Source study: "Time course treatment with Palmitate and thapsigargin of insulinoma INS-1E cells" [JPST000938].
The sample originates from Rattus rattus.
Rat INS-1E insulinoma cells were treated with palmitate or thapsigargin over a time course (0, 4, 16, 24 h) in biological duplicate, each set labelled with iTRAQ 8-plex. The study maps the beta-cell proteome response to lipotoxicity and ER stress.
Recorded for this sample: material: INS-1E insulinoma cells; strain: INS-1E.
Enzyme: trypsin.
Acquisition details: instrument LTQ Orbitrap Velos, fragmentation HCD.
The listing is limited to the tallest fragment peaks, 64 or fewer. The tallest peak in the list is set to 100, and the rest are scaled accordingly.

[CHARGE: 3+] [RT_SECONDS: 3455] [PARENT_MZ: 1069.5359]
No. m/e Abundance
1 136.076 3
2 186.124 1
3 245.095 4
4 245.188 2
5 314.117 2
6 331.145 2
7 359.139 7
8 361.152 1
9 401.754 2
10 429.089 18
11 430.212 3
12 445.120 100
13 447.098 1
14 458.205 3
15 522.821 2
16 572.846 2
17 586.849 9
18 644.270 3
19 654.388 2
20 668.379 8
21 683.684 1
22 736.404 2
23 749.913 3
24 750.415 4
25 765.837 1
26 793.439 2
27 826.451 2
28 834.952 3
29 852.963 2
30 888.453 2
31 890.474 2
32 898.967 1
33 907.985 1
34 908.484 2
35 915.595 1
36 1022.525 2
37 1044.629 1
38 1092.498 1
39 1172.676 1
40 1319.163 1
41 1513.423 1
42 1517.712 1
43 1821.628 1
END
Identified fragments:
245.188  y2 +LI
888.453  y8
401.754  b4^2
915.595  b5 +I
1044.629  b6 +E
522.821  b6^2
1172.676  b7 +Q
586.849  b7^2
668.379  b8^2 +Y
749.913  b9^2 +Y
793.439  b10^2 +S
907.985  b12^2 +TQ
834.952  b11-H2O^2
898.967  b12-H2O^2
136.076  Y immonium
750.415  b9^2 13C
908.484  b12^2 13C
Top hit: (+304.21)-ILRDIEQYYSTQIDEM(+15.99)PM(+15.99)NVADLI (90%)
Modifications: an iTRAQ 8-plex tag on the N-terminus, oxidation on M16 and oxidation on M18
Mass error: +0.9 ppm
Intensity explained: 22%
Bonds covered: 10 of 23
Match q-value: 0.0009
Measured neutral mass: 3205.586 Da